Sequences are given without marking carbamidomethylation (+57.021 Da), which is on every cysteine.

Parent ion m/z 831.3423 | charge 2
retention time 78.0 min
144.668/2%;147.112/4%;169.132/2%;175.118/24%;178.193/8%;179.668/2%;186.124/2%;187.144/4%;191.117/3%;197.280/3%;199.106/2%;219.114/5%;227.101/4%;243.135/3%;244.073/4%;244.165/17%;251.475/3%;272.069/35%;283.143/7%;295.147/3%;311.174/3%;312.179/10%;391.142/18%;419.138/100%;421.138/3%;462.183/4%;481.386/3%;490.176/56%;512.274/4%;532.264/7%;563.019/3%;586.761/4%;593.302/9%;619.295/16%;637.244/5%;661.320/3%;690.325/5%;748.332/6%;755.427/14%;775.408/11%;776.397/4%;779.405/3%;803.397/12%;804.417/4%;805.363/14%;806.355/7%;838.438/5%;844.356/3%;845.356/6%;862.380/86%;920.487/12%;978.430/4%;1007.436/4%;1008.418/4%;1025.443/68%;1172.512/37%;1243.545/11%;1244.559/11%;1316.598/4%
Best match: CQ[Ammonia-loss]FAFYGGESGYHR [likely, 75%]
Neutral mass: 1660.670 Da
Matched peaks:
- 175.12: y1 +R
- 312.18: y2 +H
- 532.26: y4 +GY
- 619.30: y5 +S
- 748.33: y6 +E
- 805.36: y7 +G
- 862.38: y8 +G
- 1025.44: y9 +Y
- 1172.51: y10 +F
- 586.76: y10²⁺
- 1243.55: y11 +A
- 272.07: b2 +CQ[Ammonia-loss]
- 419.14: b3 +F
- 490.18: b4 +A
- 637.24: b5 +F
- 845.36: y8-NH3
- 1007.44: y9-H2O
- 1008.42: y9-NH3
- 244.07: a2
- 391.14: a3
- 462.18: a4
- 191.12: FA-CO internal
- 219.11: FA internal
- 1244.56: y11 13C

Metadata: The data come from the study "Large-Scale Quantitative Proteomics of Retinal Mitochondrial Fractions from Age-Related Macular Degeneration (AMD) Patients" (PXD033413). The sample was obtained from Homo sapiens. Experimental condition: material: retinal pigment epithelium, organelle-enriched fraction; clinical group: no AMD (Minnesota Grading System stage 1). Cleaved with trypsin. Which instrument? Orbitrap Fusion Lumos.